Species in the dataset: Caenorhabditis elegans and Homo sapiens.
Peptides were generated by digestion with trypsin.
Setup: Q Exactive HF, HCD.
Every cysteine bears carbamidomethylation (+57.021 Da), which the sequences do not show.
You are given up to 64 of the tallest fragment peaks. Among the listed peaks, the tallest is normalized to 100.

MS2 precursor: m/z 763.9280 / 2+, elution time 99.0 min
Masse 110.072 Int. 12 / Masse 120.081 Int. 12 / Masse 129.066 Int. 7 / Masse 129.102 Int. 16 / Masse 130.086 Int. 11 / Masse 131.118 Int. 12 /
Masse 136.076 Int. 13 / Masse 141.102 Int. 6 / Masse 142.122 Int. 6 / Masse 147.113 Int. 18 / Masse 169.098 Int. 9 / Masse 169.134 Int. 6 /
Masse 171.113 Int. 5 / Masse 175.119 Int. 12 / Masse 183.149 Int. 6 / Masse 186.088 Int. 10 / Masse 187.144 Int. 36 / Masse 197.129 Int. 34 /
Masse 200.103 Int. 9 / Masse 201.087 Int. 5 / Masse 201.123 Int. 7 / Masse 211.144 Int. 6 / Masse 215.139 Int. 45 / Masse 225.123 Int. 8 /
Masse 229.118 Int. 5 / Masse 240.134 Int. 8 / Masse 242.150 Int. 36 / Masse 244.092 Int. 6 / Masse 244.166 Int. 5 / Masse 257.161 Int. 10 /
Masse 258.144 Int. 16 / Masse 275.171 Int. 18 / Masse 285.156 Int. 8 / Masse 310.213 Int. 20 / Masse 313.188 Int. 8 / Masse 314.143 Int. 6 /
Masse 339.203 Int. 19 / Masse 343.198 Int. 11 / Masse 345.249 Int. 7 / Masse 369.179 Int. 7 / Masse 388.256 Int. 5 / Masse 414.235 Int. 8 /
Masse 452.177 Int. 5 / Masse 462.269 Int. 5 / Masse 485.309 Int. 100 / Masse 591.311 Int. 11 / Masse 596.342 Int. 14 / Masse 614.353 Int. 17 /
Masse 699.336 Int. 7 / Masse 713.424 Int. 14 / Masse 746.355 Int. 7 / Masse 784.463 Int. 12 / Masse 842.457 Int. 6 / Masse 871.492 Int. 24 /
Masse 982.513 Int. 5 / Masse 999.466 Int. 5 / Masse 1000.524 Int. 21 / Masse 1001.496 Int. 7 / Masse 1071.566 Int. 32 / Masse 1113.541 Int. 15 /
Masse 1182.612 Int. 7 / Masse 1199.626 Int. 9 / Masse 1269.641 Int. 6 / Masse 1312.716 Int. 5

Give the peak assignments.
485.309: y4
215.139: b2
242.150: int LQ
187.144: a2
197.129: b2-18
1071.566: y10
871.492: y8
1000.524: y9
310.213: b3-18
339.203: int PLQ
147.113: y1
275.171: y2
614.353: y5
129.102: y1-18
258.144: y2-17
596.342: y5-18
713.424: y6
784.463: y7
343.198: int TLQ
130.086: y1-17
591.311: y11-18^2
257.161: y2-18
1199.626: y11
200.103: int QA
414.235: int TLQA
313.188: int LQA
201.123: int VE-28
1182.612: y11-17
183.149: int PL-28
211.144: int PL
229.118: int VE
1312.716: y12
171.113: int AV
982.513: y9-18
201.087: int AE
388.256: y3

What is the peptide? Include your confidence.
ITLQAESAVEPLQK
Est. probability: 99%